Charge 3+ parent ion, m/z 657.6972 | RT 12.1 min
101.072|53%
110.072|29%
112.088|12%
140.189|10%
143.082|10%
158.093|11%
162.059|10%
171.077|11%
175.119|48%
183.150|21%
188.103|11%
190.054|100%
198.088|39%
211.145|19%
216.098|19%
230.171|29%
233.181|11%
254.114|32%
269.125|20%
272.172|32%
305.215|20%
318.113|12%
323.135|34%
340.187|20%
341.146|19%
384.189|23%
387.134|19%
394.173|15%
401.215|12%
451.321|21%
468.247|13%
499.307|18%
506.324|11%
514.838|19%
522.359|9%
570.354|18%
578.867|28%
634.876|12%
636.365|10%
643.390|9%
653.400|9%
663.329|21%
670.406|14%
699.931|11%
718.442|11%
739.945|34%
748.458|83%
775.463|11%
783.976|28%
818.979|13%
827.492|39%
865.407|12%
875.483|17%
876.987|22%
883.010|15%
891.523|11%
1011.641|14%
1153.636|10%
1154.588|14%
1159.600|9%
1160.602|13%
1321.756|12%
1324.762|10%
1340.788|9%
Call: [Acetyl]-M[Oxidation]QSAPLEQPAK[TMTpro]RPR (0.99)
Modifications: acetylation on the N-terminus, oxidation on M1 and a TMTpro tag on K11 | Matched intensity: 69% | Taxon: Mus musculus
Peak identities: 101.07 immonium Q; 112.09 immonium R-NH3; 158.09 y1-NH3; 162.06 a1; 175.12 y1; 183.15 internal PL-CO; 188.10 internal QS-CO; 190.05 b1; 198.09 internal QS-H2O; 211.15 internal PL; 216.10 internal QS; 254.11 b2-CH4SO; 272.17 y2; 305.22 cleaved tag; 318.11 b2; 340.19 internal PLE; 341.15 b3-CH4SO; 384.19 internal QSAP; 387.13 b3-H2O; 468.25 internal PLEQ; 506.32 y6-NH3++; 514.84 y6++; 570.35 y7-NH3++; 578.87 y7++; 634.88 y8-NH3++; 636.37 p-CH4SO+++; 643.39 y8++; 699.93 y9++; 739.95 y10-NH3++; 748.46 y10++; 775.46 y11-NH3++; 783.98 y11++; 818.98 y12-NH3++; 827.49 y12++; 883.01 y13-NH3++; 891.52 y13++; 1011.64 y6-NH3

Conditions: Sample organism: Mus musculus. The study examines how protein solubility changes in mouse liver with age, profiling soluble and insoluble (insolubilome) protein fractions. Liver tissue fractions from mice of different ages were TMT 18-plex labelled, pooled and fractionated, so each run holds all conditions. The sample: run type: fraction series; material: liver; fraction: 22. Enzyme: trypsin. MS2 spectra: HCD, acquired on Orbitrap Exploris 480.